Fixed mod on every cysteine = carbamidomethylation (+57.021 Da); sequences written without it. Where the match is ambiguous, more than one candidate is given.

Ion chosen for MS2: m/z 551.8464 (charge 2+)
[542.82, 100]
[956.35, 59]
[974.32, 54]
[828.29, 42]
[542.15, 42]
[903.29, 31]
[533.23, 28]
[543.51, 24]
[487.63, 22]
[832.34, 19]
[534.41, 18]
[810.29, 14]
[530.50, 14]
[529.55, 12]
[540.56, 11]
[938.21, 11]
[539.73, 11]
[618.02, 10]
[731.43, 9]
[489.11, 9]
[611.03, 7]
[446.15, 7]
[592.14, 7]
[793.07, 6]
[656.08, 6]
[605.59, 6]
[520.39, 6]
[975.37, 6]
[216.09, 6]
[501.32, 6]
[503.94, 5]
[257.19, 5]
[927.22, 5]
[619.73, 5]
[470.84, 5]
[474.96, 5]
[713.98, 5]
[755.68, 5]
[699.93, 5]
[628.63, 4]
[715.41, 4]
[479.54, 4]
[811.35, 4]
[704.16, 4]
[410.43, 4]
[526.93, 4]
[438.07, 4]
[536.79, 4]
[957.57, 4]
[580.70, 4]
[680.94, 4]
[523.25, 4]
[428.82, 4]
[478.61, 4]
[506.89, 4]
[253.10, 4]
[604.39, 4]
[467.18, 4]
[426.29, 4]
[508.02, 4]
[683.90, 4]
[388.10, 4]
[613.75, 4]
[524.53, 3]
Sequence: KAATIETLKK 99%
Modified residues: none
Calculated mass: 1101.6758 Da
Intensity explained: 51%
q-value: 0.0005
Precursor neutral mass: 1101.678 Da
Fragment ions:
[542.82, 100] (precursor-H2O++)
[956.35, 59] (b9)
[974.32, 54] (y9)
[828.29, 42] (b8)
[542.15, 42] (?)
[903.29, 31] (y8)
[533.23, 28] (?)
[543.51, 24] (?)
[487.63, 22] (y9++)
[832.34, 19] (y7)
[534.41, 18] (?)
[810.29, 14] (b8-H2O)
[530.50, 14] (?)
[529.55, 12] (?)
[540.56, 11] (?)
[938.21, 11] (?)
[539.73, 11] (?)
[618.02, 10] (y5)
[731.43, 9] (y6)
[489.11, 9] (y4)
[611.03, 7] (?)
[446.15, 7] (?)
[592.14, 7] (?)
[793.07, 6] (?)
[656.08, 6] (?)
[605.59, 6] (?)
[520.39, 6] (?)
[975.37, 6] (y9 M+1)
[216.09, 6] (?)
[501.32, 6] (?)
[503.94, 5] (?)
[257.19, 5] (?)
[927.22, 5] (?)
[619.73, 5] (?)
[470.84, 5] (?)
[474.96, 5] (?)
[713.98, 5] (?)
[755.68, 5] (?)
[699.93, 5] (?)
[628.63, 4] (?)
[715.41, 4] (?)
[479.54, 4] (?)
[811.35, 4] (?)
[704.16, 4] (?)
[410.43, 4] (?)
[526.93, 4] (?)
[438.07, 4] (?)
[536.79, 4] (?)
[957.57, 4] (?)
[580.70, 4] (?)
[680.94, 4] (?)
[523.25, 4] (?)
[428.82, 4] (?)
[478.61, 4] (?)
[506.89, 4] (?)
[253.10, 4] (?)
[604.39, 4] (?)
[467.18, 4] (b5-H2O)
[426.29, 4] (?)
[508.02, 4] (?)
[683.90, 4] (?)
[388.10, 4] (y3)
[613.75, 4] (?)
[524.53, 3] (?)

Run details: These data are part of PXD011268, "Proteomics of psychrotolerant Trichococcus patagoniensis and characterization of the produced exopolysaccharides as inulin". Sample: Trichococcus patagoniensis. Sample details: strain: DSM 18806T; material: cells; treatment: growth at 30 °C; extract: French press lysate, in-gel tryptic digest; fraction: gel slice a. Protease used: trypsin. Fragmentation: CID; instrument: LTQ Orbitrap. Expect fragment mass errors of up to 0.5 m/z.